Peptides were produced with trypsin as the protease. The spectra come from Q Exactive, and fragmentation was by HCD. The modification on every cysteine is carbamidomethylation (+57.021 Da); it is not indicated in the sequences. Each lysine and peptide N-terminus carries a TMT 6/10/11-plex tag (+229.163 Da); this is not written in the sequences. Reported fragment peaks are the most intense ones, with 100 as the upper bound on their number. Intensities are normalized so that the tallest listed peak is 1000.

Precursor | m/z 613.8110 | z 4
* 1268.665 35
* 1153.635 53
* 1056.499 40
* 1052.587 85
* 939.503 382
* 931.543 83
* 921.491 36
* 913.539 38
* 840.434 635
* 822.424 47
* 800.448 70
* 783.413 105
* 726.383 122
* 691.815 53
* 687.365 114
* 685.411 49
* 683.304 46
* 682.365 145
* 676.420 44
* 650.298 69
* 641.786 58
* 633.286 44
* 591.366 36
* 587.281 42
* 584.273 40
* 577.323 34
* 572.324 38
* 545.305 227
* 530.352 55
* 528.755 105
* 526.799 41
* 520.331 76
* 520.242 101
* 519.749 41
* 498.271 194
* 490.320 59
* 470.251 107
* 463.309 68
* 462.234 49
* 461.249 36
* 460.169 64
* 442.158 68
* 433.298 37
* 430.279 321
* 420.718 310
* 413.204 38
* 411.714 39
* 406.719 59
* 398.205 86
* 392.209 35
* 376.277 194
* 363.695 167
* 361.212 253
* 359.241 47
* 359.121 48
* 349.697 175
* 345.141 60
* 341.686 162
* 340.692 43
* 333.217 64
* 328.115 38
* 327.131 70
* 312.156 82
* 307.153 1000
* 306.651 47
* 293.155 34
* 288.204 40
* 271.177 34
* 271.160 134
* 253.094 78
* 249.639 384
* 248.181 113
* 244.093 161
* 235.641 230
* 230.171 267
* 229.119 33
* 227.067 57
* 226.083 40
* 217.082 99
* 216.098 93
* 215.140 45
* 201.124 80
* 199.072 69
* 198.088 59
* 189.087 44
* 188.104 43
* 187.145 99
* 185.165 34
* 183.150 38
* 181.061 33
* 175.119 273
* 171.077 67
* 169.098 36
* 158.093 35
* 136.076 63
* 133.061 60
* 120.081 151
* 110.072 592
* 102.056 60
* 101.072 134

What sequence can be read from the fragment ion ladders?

The precursor, m/z 613.8110 with charge state 4+, has neutral mass 2451.215 Da.

From a start of water plus a proton (19.018), the y ions read from the C-terminal end:
y1 175.119: +156.101 = R
y2 288.204: +113.085 = L/I
y3 359.241: +71.037 = A
y4 430.279: +71.038 = A
y5 545.305: +115.026 = D
y6 682.365: +137.060 = H
y7 783.413: +101.048 = T
y ion 939.503: +156.090 = a gap that may be R, or G + V (this step gives no order)
y ion 1052.587: +113.084 = L/I
y ion 1153.635: +101.048 = T
y ion 1268.665: +115.030 = D
Spacing between the final y ion and MH+: 1183.56 = a gap, left open

The b series goes from the N-terminus, and its starting value is a proton (1.007):
b1 361.212: +360.205 = M with the terminal +229.16
b2 498.271: +137.059 = H
b4 726.383: +228.112 = a gap that may be D + L/I, or E + V, or M + P (this step gives no order)
b5 840.434: +114.051 = N
b7 1056.499: +216.065 = a gap that may be D + T, or E + S (this step gives no order)

From b 1056.499, y 1268.665 and the neutral mass: 128.07 = Q

These steps get as far as MH<228.112>N<216.065>QDTL<156.090>THDAALR, leaving the gaps open. L stands for leucine or isoleucine, which have the same mass.

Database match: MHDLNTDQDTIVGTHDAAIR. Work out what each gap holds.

- DL: calculated 228.111, observed 228.112
- TD: calculated 216.075, observed 216.065
- VG: calculated 156.090, observed 156.090
Peptide mass: 2451.202 Da (calculated).

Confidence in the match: 99%
Annotation: 307.15: b3^2+; 840.43: b5; 110.07: imm(H); 249.64: b2^2+; 939.50: y9; 430.28: y4; 420.72: b5^2+; 175.12: y1; 230.17: cleaved tag; 361.21: b1; 545.31: y5; 498.27: b2; 363.70: b4^2+; 341.69: y6^2+; 244.09: internal DQ; 682.37: y6; 101.07: imm(Q); 726.38: b4; 470.25: y9^2+; 528.76: b7^2+; 783.41: y7; 520.24: b7-NH3^2+; 217.08: internal TD; 187.15: internal TI-CO; 216.10: internal NT; 1052.59: y10; 201.12: internal DL-CO; 253.09: internal HD; 327.13: internal TDQ-H2O; 199.07: internal TD-H2O; 650.30: b9^2+; 333.22: a1; 460.17: internal TDQD; 345.14: internal TDQ; 198.09: internal NT-H2O; 641.79: b9-NH3^2+; 1153.64: y11; 691.82: b10-H2O^2+; 462.23: b6-H2O^2+; 359.12: internal DQD; 359.24: y3; 215.14: internal TI; 189.09: internal TD-CO; 188.10: internal NT-CO; 519.75: b7-H2O^2+; 526.80: y10^2+; 1056.50: b7; 584.27: b8-NH3^2+; 288.20: y2; 411.71: b5-H2O^2+; 461.25: y9-H2O^2+; 921.49: y9-H2O; 158.09: y1-NH3; 392.21: y7^2+; 1268.67: y12; 577.32: y11^2+; 271.18: y2-NH3; 229.12: internal DL